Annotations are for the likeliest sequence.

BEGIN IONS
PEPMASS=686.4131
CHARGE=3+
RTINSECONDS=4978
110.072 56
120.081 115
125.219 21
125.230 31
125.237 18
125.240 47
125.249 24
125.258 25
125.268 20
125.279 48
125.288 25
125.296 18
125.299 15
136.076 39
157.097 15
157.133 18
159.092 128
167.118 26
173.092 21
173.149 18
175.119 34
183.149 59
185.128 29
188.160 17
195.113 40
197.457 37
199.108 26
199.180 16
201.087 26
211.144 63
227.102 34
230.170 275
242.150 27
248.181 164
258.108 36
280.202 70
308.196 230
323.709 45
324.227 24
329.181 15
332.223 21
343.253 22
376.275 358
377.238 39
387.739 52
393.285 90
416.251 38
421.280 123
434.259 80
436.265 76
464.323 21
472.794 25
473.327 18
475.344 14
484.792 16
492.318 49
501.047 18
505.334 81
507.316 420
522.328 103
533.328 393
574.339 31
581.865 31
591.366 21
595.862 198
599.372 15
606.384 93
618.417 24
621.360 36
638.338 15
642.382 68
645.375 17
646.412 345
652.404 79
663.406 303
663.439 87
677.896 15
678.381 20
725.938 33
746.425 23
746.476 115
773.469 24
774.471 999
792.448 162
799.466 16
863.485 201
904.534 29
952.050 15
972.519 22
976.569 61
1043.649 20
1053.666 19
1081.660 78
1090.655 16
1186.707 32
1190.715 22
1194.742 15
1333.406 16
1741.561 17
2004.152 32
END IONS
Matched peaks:
immonium F: 120.081
int(GV): 157.097
int(IA-CO): 157.133
int(PP-CO): 167.118
int(AE-CO): 173.092
int(PL-CO): 183.149
int(IA): 185.128
int(PP): 195.113
int(AE): 201.087
int(PL): 211.144
tag ion: 230.170
int(LQ): 242.150
int(AEG): 258.108
int(PPL): 308.196
int(PLI): 324.227
y1: 376.275
b1: 377.238
b2-H2O: 416.251
int(PPLI): 421.280
b2: 434.259
int(PPLIA): 492.318
a3: 505.334
y2: 507.316
b3: 533.328
y3: 606.384
a4: 618.417
int(PPLIAE): 621.360
y10++: 642.382
b4: 646.412
y4: 663.406
a5: 746.476
b5: 774.471
y5: 792.448
y6: 863.485
y7: 976.569
a8: 1053.666
b8: 1081.660
y9: 1186.707
b9: 1194.742
Possible sequences: {"[+229.1629]-FGVLQPPLIAEGVMK[+229.1629]": "99%"}
Elemental formula: C91[13C]8H163N19[15N]2O23S; Theoretical neutral mass: 2056.2160 Da; Error: +0.7 ppm; Intensity explained: 69%; Protein: 15-hydroxyprostaglandin dehydrogenase (HPGD, A0A8C5F3U8); Taxon: Gadus morhua; Precursor neutral mass: 2056.217 Da

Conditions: Sampled organism(s): Gadus morhua. The sample: material: liver. Protein digestion was performed with trypsin. The instrument in this experiment was Q Exactive; ions were fragmented by HCD.